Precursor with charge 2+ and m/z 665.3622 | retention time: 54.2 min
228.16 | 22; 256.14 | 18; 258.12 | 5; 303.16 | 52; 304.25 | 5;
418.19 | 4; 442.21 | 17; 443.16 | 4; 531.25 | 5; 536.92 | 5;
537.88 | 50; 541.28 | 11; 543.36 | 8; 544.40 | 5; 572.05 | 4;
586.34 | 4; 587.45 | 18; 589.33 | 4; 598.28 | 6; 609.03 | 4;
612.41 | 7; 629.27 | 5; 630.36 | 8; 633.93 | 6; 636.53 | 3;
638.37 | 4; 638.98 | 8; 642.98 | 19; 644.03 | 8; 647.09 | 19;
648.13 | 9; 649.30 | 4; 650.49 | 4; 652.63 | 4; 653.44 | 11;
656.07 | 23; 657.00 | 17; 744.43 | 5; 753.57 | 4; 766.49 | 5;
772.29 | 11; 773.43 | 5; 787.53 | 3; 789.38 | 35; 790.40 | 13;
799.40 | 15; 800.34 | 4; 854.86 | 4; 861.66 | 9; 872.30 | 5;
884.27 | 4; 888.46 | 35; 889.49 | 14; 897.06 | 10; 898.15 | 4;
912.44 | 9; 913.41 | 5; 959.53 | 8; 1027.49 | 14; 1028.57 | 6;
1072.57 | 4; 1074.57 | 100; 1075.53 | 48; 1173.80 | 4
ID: (+57.02)-VVWVEELDKR 0.40; (+57.02)-VVWVEEIDKR 0.40; another sequence or form 0.20
The I/L forms fit the peaks equally well.
Observed mass: 1328.710 Da
Explained peaks (best match): y2 (303.16) | y3 (418.19) | y4 (531.25) | y6 (789.38) | y7 (888.46) | y8 (1074.57) | y8²⁺ (537.88) | y9²⁺ (587.45) | b2 (256.14) | b3 (442.21) | b4 (541.28) | b6 (799.40) | b7 (912.44) | b8 (1027.49) | y6-NH3 (772.29) | a2 (228.16) | b3 iso1 (443.16) | y6-NH3 iso1 (773.43) | y6 iso1 (790.40) | b6 iso1 (800.34) | y7 iso1 (889.49) | b7 iso1 (913.41) | b8 iso1 (1028.57) | y8 iso1 (1075.53)

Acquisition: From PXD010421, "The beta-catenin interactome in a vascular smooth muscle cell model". The biological material was derived from Rattus norvegicus. Conditions of this sample: strain: A10 (ATCC CRL-1476); material: aortic vascular smooth muscle cells; medium: high glucose DMEM with 10% fetal bovine serum; treatment: rabbit serum control pull-down; extract: immunoprecipitate eluate. The sample was digested using trypsin. Tandem mass spectra were obtained on LTQ Orbitrap Elite by means of CID fragmentation. Expect fragment mass errors of up to 0.5 m/z.